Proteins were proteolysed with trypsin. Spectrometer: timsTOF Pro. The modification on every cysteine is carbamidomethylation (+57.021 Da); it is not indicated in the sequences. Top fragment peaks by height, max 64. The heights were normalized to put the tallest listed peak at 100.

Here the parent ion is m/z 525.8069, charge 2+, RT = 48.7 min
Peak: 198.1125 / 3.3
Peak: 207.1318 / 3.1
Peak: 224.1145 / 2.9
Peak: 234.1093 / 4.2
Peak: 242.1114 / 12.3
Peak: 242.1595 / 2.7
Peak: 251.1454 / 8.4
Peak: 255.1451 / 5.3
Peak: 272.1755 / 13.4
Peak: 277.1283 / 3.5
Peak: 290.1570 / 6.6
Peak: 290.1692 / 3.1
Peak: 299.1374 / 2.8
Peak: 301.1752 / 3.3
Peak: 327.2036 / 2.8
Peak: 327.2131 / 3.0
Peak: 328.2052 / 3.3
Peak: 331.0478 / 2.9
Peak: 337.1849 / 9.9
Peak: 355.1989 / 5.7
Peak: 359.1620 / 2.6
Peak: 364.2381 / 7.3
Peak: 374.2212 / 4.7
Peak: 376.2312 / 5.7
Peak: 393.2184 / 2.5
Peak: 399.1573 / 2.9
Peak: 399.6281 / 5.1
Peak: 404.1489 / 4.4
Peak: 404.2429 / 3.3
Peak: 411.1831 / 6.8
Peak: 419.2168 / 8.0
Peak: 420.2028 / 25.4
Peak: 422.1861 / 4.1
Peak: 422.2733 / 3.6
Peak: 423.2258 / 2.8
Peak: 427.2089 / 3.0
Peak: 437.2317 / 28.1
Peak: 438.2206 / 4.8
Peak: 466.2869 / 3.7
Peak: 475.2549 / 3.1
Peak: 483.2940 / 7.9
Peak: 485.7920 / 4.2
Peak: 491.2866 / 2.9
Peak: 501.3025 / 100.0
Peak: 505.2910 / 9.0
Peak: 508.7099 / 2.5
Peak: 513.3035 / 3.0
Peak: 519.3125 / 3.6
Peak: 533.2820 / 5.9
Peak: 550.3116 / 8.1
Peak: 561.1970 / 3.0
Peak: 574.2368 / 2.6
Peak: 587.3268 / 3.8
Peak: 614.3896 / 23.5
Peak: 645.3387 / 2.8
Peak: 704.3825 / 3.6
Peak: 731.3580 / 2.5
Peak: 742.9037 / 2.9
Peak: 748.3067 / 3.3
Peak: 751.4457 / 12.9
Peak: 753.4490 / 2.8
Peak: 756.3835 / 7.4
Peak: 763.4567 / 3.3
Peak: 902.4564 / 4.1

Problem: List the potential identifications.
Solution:
1. WIHLPGSLK	99%

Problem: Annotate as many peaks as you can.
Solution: 242.1114 internal-PGS, 272.1755 a2, 355.1989 internal-LPGS, 376.2312 y7(2+), 404.2429 y4, 419.2168 b3-18, 437.2317 b3, 483.2940 y5-18, 501.3025 y5, 550.3116 b4, 614.3896 y6, 704.3825 b6, 751.4457 y7

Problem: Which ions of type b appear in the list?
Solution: b3, b4 and b6.